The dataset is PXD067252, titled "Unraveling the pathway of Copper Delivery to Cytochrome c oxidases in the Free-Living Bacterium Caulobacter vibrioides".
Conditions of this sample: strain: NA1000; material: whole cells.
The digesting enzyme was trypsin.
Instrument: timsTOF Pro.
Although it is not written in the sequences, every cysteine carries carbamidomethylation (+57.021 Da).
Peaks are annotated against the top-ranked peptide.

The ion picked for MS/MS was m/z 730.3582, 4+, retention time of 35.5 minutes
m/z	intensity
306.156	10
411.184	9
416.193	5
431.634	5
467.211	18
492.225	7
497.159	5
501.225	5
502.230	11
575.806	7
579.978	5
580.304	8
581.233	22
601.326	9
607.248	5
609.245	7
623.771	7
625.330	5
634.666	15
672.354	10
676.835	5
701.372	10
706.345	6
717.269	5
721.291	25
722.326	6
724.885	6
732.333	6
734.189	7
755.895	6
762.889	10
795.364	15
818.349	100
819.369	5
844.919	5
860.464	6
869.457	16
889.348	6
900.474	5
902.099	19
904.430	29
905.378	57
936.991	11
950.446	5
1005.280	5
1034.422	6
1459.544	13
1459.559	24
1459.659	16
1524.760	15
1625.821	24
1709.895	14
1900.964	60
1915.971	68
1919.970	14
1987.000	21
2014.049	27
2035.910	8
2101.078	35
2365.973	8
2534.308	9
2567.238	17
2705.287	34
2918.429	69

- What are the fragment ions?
  306.156 y2 | 492.225 y4 | 501.225 y9-NH3++ | 502.230 b9++ | 579.978 b16+++ | 607.248 y5 | 721.291 y6 | 795.364 b7 | 818.349 y7 | 860.464 b16-H2O++ | 869.457 b16++ | 902.099 y24+++ | 905.378 y8 | 1900.964 b17 | 1915.971 y17 | 1987.000 y18 | 2014.049 b18 | 2101.078 b19 | 2567.238 y23 | 2918.429 precursor

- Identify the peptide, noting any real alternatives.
  TLHDVNDHAPARPLSLYISPNDADMR 99%

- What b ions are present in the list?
  b7, b9, b16, b17, b18 and b19.

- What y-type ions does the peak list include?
  y2, y4, y5, y6, y7, y8, y17, y18, y23 and y24.

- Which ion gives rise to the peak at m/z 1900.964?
  m/z 1900.964 is labelled b17, which refers to the first 17 residues (TLHDVNDHAPARPLSLY), charge 1+.